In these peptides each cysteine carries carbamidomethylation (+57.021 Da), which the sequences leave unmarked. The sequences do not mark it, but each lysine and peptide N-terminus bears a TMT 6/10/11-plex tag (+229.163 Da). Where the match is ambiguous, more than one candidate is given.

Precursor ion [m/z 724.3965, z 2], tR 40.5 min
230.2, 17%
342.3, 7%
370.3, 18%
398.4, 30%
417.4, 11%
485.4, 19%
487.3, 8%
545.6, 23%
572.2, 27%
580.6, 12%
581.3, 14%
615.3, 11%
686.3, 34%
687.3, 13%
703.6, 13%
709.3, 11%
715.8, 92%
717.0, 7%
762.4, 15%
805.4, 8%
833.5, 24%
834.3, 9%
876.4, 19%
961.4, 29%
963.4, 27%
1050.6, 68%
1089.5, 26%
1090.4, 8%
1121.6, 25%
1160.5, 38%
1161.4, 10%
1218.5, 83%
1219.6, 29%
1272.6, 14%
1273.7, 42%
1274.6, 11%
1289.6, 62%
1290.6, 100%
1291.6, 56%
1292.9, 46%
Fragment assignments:
487.3	y4
615.3	y5 +Q
762.4	y6 +F
876.4	y7 +N
963.4	y8 +S
1050.6	y9 +S
1121.6	y10 +A
398.4	b2 +PA
485.4	b3 +S
572.2	b4 +S
686.3	b5 +N
833.5	b6 +F
961.4	b7 +Q
1089.5	b8 +Q
1160.5	b9 +A
1273.7	b10 +I
342.3	y3-NH3
370.3	a2
805.4	a6
715.8	p-H2O²⁺
687.3	b5 M+1
834.3	b6 M+1
1090.4	b8 M+1
1161.4	b9 M+1
1274.6	b10 M+1
Candidates, best first:
1. PASSNFQQAIR | very strong
Mods: only the fixed ones | Elemental formula: C60[13C]4H103N18[15N]O19 | Monoisotopic mass: 1446.7782 Da | Error: +0.2 ppm | Intensity explained: 55% | Bond coverage: 10 of 10 | Precursor neutral mass: 1446.778 Da | Residues whose order the peaks leave open: none

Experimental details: Biological source: Paulinella chromatophora. The sample: material: cells; channels: 10 differential centrifugation fractions plus whole cell lysate. Digestion enzyme: trypsin. Acquisition details: instrument Orbitrap Fusion Lumos, fragmentation CID. Fragment m/z values are accurate only to about 0.5.